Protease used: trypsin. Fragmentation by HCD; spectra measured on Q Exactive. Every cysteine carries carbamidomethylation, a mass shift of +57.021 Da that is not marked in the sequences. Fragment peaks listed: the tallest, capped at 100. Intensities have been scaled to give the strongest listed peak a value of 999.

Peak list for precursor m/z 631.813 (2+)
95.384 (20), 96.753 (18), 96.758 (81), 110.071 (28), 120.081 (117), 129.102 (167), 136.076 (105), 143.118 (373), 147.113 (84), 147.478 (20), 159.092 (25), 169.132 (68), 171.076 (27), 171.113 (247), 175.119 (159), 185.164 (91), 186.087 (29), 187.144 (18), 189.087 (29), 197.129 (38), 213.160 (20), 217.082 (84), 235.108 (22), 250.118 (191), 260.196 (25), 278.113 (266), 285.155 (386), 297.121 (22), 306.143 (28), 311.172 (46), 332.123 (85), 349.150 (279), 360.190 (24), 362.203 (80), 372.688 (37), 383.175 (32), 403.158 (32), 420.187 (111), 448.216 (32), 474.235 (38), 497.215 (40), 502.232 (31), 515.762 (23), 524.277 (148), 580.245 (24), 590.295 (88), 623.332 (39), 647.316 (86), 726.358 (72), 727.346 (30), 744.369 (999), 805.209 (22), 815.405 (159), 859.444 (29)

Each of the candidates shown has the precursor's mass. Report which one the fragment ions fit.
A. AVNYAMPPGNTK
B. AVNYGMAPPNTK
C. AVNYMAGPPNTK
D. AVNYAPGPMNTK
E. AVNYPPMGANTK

D

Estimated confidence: 99%
Peak assignments:
mz,ion
129.102,y1-H2O
136.076,immonium Y
143.118,a2
147.113,y1
171.113,b2
235.108,internal-YA
250.118,internal-NY-CO
278.113,internal-NY
285.155,b3
349.150,internal-NYA
362.203,y3
372.688,y7++
383.175,internal-PGPM
448.216,b4
497.215,internal-PGPMN
502.232,b5-NH3
590.295,y5
647.316,y6
726.358,y7-H2O
727.346,y7-NH3
744.369,y7
815.405,y8